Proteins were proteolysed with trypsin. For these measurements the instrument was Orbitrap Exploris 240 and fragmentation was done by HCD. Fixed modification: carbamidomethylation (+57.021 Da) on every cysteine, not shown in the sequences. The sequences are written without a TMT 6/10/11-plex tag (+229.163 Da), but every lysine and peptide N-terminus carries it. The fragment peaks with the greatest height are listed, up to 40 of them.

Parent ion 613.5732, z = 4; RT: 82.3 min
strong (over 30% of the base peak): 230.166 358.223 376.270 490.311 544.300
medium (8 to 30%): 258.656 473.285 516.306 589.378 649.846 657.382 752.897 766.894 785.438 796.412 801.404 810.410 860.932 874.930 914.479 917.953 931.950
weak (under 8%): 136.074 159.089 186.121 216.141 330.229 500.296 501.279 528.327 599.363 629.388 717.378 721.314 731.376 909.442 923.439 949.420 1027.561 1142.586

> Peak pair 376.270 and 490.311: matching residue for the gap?
Measured gap 114.041 versus residue mass 114.043: a match to asparagine (N).

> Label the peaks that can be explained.
376.27 y1 +K, 490.31 y2 +N, 589.38 y3 +V, 358.22 b1 +Q, 544.30 b2 +W, 657.38 b3 +L, 785.44 b4 +Q, 914.48 b5 +E, 1027.56 b6 +I, 1142.59 b7 +D, 649.85 b8²⁺ +R, 731.38 b9²⁺ +Y, 766.89 b10²⁺ +A, 810.41 b11²⁺ +S, 874.93 b12²⁺ +E, 931.95 b13²⁺ +N, 473.29 y2-NH3, 801.40 b11-H2O²⁺, 923.44 b13-NH3²⁺, 330.23 a1, 516.31 a2, 629.39 a3, 136.07 Imm-Y, 159.09 Imm-W, 230.17 whole tag

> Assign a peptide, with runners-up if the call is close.
QWLQEIDRYASENVNK
Confidence: very high, 99%

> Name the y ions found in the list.
y1, y2 and y3.